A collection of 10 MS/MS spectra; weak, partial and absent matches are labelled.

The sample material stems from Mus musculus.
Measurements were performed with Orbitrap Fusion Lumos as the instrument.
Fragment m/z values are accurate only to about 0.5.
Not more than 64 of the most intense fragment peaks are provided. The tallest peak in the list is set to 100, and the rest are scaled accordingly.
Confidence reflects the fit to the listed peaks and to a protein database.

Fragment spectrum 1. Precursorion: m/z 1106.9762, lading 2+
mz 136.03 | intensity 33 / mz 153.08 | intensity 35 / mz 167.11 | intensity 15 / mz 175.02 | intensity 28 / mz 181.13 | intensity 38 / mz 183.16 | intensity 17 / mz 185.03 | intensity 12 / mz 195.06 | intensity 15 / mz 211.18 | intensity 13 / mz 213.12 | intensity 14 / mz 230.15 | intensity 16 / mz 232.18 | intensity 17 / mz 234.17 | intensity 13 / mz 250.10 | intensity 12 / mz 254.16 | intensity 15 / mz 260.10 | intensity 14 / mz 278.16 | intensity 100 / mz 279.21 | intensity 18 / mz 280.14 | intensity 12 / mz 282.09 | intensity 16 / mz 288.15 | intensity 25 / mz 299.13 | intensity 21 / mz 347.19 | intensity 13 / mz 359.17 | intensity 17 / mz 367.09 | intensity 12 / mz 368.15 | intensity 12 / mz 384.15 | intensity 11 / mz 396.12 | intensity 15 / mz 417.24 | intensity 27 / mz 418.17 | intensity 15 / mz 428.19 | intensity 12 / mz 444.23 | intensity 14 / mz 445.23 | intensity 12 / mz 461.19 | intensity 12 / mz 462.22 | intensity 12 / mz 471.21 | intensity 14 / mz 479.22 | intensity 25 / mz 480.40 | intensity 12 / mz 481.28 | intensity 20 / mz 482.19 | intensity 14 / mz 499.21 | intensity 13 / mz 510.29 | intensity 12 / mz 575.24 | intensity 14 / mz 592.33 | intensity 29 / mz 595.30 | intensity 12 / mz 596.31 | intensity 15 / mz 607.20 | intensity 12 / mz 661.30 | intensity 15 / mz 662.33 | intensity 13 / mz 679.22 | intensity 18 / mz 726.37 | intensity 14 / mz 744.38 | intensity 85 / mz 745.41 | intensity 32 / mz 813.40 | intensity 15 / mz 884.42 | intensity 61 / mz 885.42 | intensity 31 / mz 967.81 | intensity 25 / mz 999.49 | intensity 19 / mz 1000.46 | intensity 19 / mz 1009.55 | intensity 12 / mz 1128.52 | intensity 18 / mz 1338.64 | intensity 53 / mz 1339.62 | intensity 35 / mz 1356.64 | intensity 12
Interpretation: T(ph)PPSNLSPIEDAS(ph)PTEELR
Confidence in the match: medium, 70%
Lower-ranked matches: TPPSNLS(ph)PIEDAS(ph)PTEELR, very low, 25%
Positional isomers that this scan does not fully resolve.
Peak identities (first sequence): 175.02 is y1 +R, 288.15 is y2 +L, 417.24 is y3 +E, 744.38 is y6 +PTE, 1339.62 is y11, 726.37 is y6-H2O, 813.40 is y7-H3PO4, 884.42 is y8-H3PO4, 999.49 is y9-H3PO4, 1128.52 is y10-H3PO4, 1338.64 is y12-H3PO4, 181.13 is b2-H3PO4, 278.16 is b3-H3PO4, 479.22 is b5-H3PO4, 592.33 is b6-H3PO4, 745.41 is y6 isotope, 885.42 is y8-H3PO4 isotope

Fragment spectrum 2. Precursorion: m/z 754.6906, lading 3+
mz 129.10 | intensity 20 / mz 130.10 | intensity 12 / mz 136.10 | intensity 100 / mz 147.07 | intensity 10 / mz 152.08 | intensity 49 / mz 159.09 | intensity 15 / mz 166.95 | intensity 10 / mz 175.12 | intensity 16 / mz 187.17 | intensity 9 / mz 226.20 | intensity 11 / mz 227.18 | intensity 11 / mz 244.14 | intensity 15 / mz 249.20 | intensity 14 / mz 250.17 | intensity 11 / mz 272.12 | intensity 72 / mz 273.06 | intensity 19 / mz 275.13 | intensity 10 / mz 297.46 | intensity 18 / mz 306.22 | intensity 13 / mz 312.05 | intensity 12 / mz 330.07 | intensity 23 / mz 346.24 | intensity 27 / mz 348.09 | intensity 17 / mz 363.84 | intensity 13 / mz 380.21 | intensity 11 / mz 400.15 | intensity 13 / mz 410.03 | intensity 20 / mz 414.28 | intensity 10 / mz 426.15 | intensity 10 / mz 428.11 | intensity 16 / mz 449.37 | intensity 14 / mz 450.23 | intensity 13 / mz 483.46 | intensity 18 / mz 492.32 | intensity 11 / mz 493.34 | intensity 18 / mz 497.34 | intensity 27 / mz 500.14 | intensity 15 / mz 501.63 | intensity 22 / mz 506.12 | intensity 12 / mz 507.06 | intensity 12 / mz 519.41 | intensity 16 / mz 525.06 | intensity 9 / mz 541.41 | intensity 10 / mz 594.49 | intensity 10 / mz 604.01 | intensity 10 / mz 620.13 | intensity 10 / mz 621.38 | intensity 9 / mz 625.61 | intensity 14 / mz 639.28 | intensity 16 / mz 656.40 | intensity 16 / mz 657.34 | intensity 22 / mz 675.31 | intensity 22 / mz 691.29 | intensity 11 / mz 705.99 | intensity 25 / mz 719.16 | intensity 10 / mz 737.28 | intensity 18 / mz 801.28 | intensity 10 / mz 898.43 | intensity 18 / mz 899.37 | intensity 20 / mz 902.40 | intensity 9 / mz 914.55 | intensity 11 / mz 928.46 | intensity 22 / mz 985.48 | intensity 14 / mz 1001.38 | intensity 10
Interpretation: NREPPPPGS(ph)PPASPGPQSPSTK
Confidence in the match: high, 99%
Lower-ranked matches: none
Modifications: phosphorylation on S9 | Precursor mass error: +1.0 ppm | Protein match: Ral guanine nucleotide dissociation stimulator-like 3 (Rgl3, Q3UYI5)
Peak identities: 147.07 is y1 +K, 519.41 is y5, 801.28 is y8 +GPQ, 898.43 is y9 +P, 985.48 is y10 +S, 136.10 is b2^2+ +NR, 400.15 is b3 +E, 497.34 is b4 +P, 249.20 is b4^2+, 691.29 is b6 +PP, 346.24 is b6^2+, 604.01 is b11^2+, 639.28 is b12^2+ +A, 129.10 is y1-H2O

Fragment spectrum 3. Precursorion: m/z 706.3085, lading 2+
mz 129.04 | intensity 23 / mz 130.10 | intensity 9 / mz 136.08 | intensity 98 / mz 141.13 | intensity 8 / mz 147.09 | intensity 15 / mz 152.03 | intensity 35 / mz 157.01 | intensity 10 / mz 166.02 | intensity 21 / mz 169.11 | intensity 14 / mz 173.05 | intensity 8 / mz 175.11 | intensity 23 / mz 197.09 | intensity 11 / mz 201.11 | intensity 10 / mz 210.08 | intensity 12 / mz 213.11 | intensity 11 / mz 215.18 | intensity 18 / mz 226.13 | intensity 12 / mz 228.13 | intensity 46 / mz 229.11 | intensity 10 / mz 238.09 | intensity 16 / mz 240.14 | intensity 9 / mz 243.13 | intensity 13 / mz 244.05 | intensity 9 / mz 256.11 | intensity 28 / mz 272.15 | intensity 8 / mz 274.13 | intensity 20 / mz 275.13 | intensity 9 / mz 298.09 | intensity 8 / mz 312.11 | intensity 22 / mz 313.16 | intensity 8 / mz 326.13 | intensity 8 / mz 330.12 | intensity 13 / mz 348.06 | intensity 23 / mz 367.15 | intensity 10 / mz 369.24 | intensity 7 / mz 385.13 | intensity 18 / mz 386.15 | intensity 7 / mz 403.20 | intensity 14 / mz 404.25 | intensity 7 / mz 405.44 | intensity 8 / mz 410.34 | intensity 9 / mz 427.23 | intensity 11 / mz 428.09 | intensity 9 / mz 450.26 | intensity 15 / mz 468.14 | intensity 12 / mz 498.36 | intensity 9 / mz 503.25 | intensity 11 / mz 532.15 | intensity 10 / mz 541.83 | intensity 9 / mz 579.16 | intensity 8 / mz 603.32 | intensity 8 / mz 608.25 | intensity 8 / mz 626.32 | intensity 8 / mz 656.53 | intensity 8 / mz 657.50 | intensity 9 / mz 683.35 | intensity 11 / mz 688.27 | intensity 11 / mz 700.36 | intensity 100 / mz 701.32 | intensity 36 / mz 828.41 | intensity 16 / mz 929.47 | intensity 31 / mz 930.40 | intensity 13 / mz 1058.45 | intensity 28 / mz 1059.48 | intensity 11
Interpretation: SS(ph)VETQPAEEVR
Confidence in the match: low, 50%
Lower-ranked matches: S(ph)SVETQPAEEVR, low, 50%
Positional isomers that this scan does not fully resolve.
Protein match: Band 4.1-like protein 2 (Epb41l2, O70318)
Peak identities (first sequence): 175.11 is y1 +R, 274.13 is y2 +V, 403.20 is y3 +E, 532.15 is y4 +E, 603.32 is y5 +A, 700.36 is y6 +P, 828.41 is y7 +Q, 929.47 is y8 +T, 1058.45 is y9 +E, 683.35 is y6-NH3, 157.01 is b2-H3PO4, 256.11 is b3-H3PO4, 385.13 is b4-H3PO4, 326.13 is a3, 657.50 is parent-H3PO4^2+, 701.32 is y6 isotope, 930.40 is y8 isotope, 1059.48 is y9 isotope

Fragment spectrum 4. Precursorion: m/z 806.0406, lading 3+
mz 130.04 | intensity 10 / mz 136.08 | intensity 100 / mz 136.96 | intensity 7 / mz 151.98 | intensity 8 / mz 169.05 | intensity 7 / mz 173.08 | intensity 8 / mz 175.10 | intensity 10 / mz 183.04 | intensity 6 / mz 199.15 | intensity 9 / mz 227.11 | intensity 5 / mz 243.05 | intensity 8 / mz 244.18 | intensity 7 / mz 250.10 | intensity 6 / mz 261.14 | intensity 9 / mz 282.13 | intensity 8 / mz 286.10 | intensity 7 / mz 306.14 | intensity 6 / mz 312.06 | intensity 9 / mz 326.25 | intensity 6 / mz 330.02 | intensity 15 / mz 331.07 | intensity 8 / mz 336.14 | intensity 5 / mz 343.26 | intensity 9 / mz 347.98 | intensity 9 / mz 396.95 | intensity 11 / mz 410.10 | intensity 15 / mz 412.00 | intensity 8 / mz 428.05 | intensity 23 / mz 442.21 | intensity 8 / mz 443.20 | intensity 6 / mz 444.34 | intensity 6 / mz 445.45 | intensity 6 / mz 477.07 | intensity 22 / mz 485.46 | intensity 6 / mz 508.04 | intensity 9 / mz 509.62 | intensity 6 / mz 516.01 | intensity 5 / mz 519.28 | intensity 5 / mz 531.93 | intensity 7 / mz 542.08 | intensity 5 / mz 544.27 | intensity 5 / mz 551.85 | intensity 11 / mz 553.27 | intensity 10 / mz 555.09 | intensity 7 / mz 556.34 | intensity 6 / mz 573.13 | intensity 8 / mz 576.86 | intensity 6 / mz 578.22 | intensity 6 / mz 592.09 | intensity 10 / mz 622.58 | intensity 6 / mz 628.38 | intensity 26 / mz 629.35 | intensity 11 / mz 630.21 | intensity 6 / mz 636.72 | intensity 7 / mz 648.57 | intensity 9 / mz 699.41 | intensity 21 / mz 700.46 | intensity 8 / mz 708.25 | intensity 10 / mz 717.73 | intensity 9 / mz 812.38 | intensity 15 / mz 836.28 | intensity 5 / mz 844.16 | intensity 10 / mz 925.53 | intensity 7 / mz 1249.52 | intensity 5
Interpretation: TALPTS(ph)GSS(ph)TGELELLAGEVPAR
Confidence in the match: very low, 15%
Lower-ranked matches: TALPT(ph)SGSS(ph)TGELELLAGEVPAR, very low, 15%; TALPTS(ph)GS(ph)STGELELLAGEVPAR, very low, 10%; TALPT(ph)SGS(ph)STGELELLAGEVPAR, very low, 10%
Positional isomers that this scan does not fully resolve.
Peak identities (first sequence): 175.10 is y1 +R, 343.26 is y3 +PA, 442.21 is y4 +V, 628.38 is y6 +GE, 699.41 is y7 +A, 812.38 is y8 +L, 925.53 is y9 +L, 173.08 is b2 +TA, 708.25 is b7, 1249.52 is b12, 551.85 is b11-H2O^2+, 553.27 is b6-H3PO4 or y5-H2O, 629.35 is y6 isotope, 700.46 is y7 isotope

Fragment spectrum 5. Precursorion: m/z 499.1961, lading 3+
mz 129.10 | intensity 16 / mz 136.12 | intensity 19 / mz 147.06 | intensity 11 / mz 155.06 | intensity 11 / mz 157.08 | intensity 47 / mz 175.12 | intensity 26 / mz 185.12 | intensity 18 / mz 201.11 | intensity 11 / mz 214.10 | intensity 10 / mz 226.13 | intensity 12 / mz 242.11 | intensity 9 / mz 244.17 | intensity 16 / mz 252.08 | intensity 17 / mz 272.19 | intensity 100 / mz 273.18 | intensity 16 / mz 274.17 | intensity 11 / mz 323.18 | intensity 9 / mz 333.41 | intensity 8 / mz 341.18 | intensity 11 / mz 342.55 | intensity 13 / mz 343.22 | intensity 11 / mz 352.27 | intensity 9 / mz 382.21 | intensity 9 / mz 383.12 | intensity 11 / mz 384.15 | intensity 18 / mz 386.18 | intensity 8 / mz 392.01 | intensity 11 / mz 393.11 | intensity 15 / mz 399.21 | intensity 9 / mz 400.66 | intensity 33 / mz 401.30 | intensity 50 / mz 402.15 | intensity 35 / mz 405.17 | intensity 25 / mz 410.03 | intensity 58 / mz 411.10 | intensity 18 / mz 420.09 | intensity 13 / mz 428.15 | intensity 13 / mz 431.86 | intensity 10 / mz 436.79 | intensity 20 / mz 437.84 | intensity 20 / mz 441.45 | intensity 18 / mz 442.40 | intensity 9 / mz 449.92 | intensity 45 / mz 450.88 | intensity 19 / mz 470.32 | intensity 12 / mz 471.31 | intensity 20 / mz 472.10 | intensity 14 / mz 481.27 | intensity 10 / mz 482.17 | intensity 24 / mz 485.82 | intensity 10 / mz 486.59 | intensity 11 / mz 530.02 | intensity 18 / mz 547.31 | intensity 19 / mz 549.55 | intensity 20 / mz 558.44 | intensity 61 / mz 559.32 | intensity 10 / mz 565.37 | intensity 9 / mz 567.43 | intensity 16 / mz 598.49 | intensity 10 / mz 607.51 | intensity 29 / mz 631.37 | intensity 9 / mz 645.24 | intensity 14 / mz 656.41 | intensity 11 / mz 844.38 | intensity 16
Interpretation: SPGS(ph)VSTHHSS(ph)PR
Confidence in the match: medium, 65%
Lower-ranked matches: SPGSVSTHHS(ph)S(ph)PR, very low, 20%
Positional isomers that this scan does not fully resolve.
Protein match: Membrane-associated guanylate kinase, WW and PDZ domain-containing protein 2 (Magi2, Q9WVQ1)
Peak identities (first sequence): 175.12 is y1 +R, 272.19 is y2 +P, 400.66 is y6^2+, 656.41 is y11^2+, 185.12 is b2 +SP, 242.11 is b3 +G, 341.18 is y3-H3PO4, 428.15 is y4-H3PO4, 565.37 is y5-H3PO4, 645.24 is y5-H2O, 410.03 is b5-H3PO4, 436.79 is b9-H3PO4^2+, 214.10 is a3, 157.08 is a2 or y1-H2O, 485.82 is b9^2+ or y8-H2O^2+, 411.10 is b5-H3PO4 isotope

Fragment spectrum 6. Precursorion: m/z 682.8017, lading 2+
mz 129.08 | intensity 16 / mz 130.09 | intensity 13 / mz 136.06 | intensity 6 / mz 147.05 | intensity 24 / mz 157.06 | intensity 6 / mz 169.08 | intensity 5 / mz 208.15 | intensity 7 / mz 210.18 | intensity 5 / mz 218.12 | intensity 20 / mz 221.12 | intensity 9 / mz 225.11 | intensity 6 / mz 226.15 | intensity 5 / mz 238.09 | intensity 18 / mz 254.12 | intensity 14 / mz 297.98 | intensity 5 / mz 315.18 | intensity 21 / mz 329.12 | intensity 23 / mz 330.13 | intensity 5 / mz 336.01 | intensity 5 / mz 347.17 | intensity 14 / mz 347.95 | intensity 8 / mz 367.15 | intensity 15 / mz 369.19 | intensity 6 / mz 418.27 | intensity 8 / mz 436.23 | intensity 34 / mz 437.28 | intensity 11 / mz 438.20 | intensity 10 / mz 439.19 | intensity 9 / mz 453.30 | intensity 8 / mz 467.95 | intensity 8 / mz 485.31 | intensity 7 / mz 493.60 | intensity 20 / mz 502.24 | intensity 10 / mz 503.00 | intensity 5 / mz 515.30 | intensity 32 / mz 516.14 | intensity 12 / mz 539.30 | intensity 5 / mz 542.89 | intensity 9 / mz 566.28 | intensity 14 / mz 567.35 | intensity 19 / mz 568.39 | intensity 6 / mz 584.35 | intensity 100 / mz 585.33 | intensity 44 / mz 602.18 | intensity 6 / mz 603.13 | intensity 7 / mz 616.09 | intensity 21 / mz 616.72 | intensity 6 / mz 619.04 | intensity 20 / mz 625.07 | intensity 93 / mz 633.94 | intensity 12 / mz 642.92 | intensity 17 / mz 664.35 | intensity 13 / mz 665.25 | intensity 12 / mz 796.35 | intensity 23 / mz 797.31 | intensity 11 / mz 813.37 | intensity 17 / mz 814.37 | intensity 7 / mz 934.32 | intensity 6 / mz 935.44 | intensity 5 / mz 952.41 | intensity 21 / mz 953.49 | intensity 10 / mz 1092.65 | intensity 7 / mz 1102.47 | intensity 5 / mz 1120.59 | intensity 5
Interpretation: RPGQQDNSS(ph)PAK
Confidence in the match: medium, 75%
Lower-ranked matches: RPGQQDNS(ph)SPAK, very low, 25%
Positional isomers that this scan does not fully resolve.
Protein match: Serine/threonine-protein kinase WNK2 (Wnk2, Q3UH66)
Peak identities (first sequence): 147.05 is y1 +K, 218.12 is y2 +A, 315.18 is y3 +P, 254.12 is b2 +RP, 439.19 is b4 +GQ, 567.35 is b5 +Q, 796.35 is b7 +DN, 664.35 is b6-H2O, 952.41 is b9-H3PO4, 1120.59 is b11-H3PO4, 539.30 is a5, 129.08 is a1 or y1-H2O, 633.94 is parent-H3PO4^2+, 568.39 is b5 isotope, 797.31 is b7 isotope, 953.49 is b9-H3PO4 isotope

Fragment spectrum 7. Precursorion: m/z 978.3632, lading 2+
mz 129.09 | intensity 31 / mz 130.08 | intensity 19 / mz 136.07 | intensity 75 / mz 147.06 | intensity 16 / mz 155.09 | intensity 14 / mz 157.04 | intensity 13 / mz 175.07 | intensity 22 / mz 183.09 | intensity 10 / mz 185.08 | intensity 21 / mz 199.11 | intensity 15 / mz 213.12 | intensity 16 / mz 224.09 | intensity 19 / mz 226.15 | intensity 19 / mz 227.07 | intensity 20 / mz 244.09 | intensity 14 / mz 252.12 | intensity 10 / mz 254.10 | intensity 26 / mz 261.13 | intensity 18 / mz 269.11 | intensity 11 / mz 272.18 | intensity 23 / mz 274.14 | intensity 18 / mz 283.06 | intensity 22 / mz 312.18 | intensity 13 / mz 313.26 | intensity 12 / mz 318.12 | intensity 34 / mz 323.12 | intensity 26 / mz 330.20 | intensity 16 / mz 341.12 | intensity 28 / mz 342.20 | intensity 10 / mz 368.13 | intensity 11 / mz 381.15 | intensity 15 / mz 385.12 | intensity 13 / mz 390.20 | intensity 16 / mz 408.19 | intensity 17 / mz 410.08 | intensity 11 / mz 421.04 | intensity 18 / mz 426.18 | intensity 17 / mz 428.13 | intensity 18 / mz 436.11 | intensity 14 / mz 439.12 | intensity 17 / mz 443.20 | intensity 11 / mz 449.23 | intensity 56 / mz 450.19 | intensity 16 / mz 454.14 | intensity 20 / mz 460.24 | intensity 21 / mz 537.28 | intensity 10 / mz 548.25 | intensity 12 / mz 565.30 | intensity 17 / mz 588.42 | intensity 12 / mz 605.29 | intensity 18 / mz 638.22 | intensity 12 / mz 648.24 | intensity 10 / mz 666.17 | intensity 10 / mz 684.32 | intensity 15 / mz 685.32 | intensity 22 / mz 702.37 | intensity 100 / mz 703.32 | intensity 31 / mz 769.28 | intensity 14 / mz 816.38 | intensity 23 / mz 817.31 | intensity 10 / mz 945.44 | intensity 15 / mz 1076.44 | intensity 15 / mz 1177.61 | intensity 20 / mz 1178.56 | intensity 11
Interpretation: S(ph)DS(ph)SLETMENPGVMGNK
Confidence in the match: low, 50%
Lower-ranked matches: S(ph)DSS(ph)LETMENPGVMGNK, very low, 25%; SDS(ph)S(ph)LETMENPGVMGNK, very low, 20%
Positional isomers that this scan does not fully resolve.
Protein match: Phosphatidylinositide phosphatase SAC2 (Inpp5f, Q8CDA1)
Peak identities (first sequence): 147.06 is y1 +K, 261.13 is y2 +N, 318.12 is y3 +G, 449.23 is y4 +M, 548.25 is y5 +V, 605.29 is y6 +G, 702.37 is y7 +P, 816.38 is y8 +N, 945.44 is y9 +E, 1076.44 is y10 +M, 1177.61 is y11 +T, 283.06 is b2 +S(ph)D, 129.09 is y1-H2O, 244.09 is y2-NH3, 684.32 is y7-H2O, 685.32 is y7-NH3, 185.08 is b2-H3PO4, 439.12 is b4-H3PO4, 450.19 is y4 isotope, 703.32 is y7 isotope, 817.31 is y8 isotope, 1178.56 is y11 isotope

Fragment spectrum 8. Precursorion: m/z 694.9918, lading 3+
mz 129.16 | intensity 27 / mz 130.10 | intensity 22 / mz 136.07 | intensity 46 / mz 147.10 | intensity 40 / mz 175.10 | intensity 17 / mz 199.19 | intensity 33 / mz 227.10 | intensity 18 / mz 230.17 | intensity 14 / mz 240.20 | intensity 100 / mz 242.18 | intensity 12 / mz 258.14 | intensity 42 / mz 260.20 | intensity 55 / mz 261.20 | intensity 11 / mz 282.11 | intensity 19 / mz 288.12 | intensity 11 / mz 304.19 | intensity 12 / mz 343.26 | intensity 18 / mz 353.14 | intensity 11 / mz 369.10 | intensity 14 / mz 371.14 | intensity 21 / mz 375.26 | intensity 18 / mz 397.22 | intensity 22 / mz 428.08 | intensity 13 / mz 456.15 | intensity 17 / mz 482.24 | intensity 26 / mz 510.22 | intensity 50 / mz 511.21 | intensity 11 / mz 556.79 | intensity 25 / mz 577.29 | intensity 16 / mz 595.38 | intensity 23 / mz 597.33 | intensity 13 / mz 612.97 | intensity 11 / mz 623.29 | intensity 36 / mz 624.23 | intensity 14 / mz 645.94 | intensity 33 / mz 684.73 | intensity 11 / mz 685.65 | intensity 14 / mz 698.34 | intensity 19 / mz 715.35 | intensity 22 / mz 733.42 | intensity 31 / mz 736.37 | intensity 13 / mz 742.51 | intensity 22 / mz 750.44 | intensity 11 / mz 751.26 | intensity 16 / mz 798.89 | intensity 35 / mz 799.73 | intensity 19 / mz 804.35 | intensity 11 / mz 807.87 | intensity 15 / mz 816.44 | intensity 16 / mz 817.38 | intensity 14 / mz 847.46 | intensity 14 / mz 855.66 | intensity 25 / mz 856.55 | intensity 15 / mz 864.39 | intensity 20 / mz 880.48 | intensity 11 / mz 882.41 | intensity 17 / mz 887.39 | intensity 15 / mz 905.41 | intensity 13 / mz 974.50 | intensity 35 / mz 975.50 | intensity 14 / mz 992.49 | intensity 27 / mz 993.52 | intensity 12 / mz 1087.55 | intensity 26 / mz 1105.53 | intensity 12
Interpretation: GSIILDSGHLSTASS(ph)SDDLK
Confidence in the match: low, 55%
Lower-ranked matches: GSIILDSGHLSTAS(ph)SSDDLK, very low, 30%; GSIILDSGHLST(ph)ASSSDDLK, very low, 5%; GSIILDSGHLSTASSS(ph)DDLK, very low, 5%
Positional isomers that this scan does not fully resolve.
Protein match: Unconventional myosin-XVIIIa (Myo18a, Q9JMH9)
Peak identities (first sequence): 147.10 is y1 +K, 260.20 is y2 +L, 375.26 is y3 +D, 577.29 is y5 +SD, 258.14 is b3 +GSI, 371.14 is b4 +I, 880.48 is b9, 129.16 is y1-H2O, 242.18 is y2-H2O, 733.42 is y7-H3PO4, 804.35 is y8-H3PO4, 905.41 is y9-H3PO4, 992.49 is y10-H3PO4, 1105.53 is y11-H3PO4, 807.87 is y16-H3PO4^2+, 864.39 is y17-H3PO4^2+, 240.20 is b3-H2O, 353.14 is b4-H2O, 230.17 is a3

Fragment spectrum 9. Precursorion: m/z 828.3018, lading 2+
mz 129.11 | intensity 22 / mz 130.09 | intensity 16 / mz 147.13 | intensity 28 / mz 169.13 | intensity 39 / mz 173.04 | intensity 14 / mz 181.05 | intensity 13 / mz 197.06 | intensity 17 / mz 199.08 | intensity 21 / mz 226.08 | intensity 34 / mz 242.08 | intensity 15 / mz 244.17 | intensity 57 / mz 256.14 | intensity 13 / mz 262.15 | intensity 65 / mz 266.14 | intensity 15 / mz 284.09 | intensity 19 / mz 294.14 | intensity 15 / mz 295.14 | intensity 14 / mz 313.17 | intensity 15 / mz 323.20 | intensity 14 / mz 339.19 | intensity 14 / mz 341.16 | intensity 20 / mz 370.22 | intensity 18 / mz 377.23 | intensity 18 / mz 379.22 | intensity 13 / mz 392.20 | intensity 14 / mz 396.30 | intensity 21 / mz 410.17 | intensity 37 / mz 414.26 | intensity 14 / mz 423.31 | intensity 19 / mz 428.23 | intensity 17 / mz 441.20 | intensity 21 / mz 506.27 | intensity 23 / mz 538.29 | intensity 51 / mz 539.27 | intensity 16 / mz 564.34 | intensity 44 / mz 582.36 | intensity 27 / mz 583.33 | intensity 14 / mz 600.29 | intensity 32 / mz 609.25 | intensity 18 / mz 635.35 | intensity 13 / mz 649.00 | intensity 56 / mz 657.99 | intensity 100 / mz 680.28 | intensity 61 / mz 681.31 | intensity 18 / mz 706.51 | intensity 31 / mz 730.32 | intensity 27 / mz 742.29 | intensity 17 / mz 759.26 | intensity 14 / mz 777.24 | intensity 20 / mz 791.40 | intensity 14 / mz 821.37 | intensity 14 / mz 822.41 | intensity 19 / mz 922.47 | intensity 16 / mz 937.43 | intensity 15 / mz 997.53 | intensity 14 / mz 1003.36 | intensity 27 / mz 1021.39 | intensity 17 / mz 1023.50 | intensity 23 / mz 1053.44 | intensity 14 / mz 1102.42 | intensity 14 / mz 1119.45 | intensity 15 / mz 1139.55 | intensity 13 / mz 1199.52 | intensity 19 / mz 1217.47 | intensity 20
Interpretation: ENPPVEDSS(ph)DEDDK
Confidence in the match: low, 50%
Lower-ranked matches: ENPPVEDS(ph)SDEDDK, low, 45%
Positional isomers that this scan does not fully resolve.
Protein match: Dolichyl-diphosphooligosaccharide--protein glycosyltransferase subunit STT3B (Stt3b, Q3TDQ1)
Peak identities (first sequence): 147.13 is y1 +K, 262.15 is y2 +D, 377.23 is y3 +D, 506.27 is y4 +E, 1119.45 is y9, 244.17 is b2 +EN, 341.16 is b3 +P, 129.11 is y1-H2O, 777.24 is y7-H3PO4, 1021.39 is y9-H3PO4, 1217.47 is y11-H3PO4, 226.08 is b2-H2O, 323.20 is b3-H2O, 937.43 is b9-H3PO4, 313.17 is a3, 410.17 is a4, 657.99 is y12-H3PO4^2+ or y11^2+

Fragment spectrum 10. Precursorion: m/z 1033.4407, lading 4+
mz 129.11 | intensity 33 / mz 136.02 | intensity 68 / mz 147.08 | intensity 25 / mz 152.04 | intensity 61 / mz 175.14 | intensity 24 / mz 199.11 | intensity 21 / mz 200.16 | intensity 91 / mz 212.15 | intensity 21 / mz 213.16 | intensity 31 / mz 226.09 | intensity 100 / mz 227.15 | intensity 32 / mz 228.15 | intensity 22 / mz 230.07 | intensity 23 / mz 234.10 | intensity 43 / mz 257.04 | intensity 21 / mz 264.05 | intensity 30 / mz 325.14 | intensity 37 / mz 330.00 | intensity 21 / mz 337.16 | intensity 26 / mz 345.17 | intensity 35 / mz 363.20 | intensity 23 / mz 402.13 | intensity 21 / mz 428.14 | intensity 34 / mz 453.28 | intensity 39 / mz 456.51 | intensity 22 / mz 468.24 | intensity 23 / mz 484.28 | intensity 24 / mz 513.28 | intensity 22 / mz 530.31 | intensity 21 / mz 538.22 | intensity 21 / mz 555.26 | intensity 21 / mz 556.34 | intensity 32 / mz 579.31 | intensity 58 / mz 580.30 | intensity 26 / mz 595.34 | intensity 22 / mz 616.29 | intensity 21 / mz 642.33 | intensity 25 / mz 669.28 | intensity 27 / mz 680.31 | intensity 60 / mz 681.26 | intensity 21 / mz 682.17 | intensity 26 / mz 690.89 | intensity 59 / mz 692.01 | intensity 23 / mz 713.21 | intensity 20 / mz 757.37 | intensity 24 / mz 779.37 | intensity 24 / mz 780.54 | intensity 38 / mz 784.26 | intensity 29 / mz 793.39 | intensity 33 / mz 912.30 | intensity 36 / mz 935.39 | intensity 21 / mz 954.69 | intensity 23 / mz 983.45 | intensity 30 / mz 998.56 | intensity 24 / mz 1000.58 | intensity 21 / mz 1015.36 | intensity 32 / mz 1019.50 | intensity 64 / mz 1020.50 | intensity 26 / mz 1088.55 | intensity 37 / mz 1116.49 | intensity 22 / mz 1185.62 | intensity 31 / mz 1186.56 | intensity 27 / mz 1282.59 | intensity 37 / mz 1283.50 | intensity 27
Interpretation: unassigned